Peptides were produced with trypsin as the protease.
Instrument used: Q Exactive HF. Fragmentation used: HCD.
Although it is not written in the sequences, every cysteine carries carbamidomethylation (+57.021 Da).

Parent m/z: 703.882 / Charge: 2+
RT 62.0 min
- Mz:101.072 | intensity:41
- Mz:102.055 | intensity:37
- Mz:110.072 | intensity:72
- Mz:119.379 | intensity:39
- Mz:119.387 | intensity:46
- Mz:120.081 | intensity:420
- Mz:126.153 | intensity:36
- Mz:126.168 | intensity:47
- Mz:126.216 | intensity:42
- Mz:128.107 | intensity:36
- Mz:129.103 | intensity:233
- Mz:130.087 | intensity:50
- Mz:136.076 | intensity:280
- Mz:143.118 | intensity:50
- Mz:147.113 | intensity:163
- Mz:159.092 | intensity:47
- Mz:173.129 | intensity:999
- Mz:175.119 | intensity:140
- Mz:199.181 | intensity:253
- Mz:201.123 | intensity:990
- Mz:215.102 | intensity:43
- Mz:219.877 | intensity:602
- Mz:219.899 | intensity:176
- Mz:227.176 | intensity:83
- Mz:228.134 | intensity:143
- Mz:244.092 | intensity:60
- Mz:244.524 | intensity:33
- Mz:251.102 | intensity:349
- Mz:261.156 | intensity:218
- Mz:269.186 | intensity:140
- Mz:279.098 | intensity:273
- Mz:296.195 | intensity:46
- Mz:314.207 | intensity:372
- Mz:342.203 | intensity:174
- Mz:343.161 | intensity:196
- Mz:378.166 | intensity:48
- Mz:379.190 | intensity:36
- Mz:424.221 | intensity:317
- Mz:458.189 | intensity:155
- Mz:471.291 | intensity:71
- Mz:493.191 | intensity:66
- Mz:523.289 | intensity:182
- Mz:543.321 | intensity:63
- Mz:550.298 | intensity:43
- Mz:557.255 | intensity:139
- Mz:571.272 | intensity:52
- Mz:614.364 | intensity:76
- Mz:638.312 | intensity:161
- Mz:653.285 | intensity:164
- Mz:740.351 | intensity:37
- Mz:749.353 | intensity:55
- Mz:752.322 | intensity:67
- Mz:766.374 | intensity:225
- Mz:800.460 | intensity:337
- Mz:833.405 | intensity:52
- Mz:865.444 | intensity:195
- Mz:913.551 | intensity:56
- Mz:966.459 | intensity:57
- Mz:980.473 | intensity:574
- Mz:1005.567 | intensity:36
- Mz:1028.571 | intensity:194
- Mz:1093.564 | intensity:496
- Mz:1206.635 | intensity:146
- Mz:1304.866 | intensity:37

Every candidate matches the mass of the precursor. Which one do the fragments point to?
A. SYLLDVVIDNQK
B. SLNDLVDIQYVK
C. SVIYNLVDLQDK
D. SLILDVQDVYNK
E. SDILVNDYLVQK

SLILDVQDVYNK, choice D.

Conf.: 0.99
Peak assignments: {"y1": 147.113, "y2": 261.156, "y3": 424.221, "y4": 523.289, "y5": 638.312, "y6": 766.374, "y7": 865.444, "y8": 980.473, "y9": 1093.564, "y10": 1206.635, "b2": 201.123, "b3": 314.207, "y1-18": 129.103, "y1-17": 130.087, "y6-17": 749.353, "b3-18": 296.195, "a2": 173.129, "internal LI-28": 199.181, "internal DV": 215.102, "internal LI": 227.176, "internal VQ": 228.134, "internal QD": 244.092, "internal ILD": 342.203, "internal DVQ": 343.161, "internal DVY": 378.166, "internal DVQD": 458.189, "immonium Q": 101.072, "immonium Y": 136.076}